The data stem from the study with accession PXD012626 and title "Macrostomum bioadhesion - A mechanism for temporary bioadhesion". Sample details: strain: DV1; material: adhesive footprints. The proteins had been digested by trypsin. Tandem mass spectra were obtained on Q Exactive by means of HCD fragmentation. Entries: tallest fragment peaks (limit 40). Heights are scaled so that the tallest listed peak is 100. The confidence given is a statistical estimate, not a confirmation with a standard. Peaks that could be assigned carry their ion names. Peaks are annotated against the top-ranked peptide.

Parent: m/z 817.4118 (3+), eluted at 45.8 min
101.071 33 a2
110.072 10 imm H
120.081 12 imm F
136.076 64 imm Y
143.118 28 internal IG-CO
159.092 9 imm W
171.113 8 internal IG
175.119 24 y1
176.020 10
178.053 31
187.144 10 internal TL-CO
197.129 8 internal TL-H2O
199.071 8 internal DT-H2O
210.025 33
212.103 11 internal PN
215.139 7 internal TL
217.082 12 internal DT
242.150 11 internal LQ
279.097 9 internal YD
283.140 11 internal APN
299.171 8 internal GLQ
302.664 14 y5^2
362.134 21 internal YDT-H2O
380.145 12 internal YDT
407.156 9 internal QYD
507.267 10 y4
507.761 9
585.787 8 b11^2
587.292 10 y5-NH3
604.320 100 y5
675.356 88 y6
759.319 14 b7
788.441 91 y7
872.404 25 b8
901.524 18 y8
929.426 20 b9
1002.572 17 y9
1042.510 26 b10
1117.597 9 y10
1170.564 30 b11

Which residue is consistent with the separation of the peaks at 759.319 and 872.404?
The peaks are 113.085 apart, matching leucine or isoleucine (L/I) with residue mass 113.084.

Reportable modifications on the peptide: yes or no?
No.

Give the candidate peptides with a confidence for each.
- AGSGYHWIGLQYDTLLAPNAFR - high, 99%

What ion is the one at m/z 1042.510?
The ion b10 gives the peak at m/z 1042.510; it corresponds to the first 10 residues (AGSGYHWIGL), charge 1+.

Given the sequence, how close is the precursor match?
Error in ppm: -1.8 (calculated m/z 817.4132).

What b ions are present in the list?
b7, b8, b9, b10 and b11.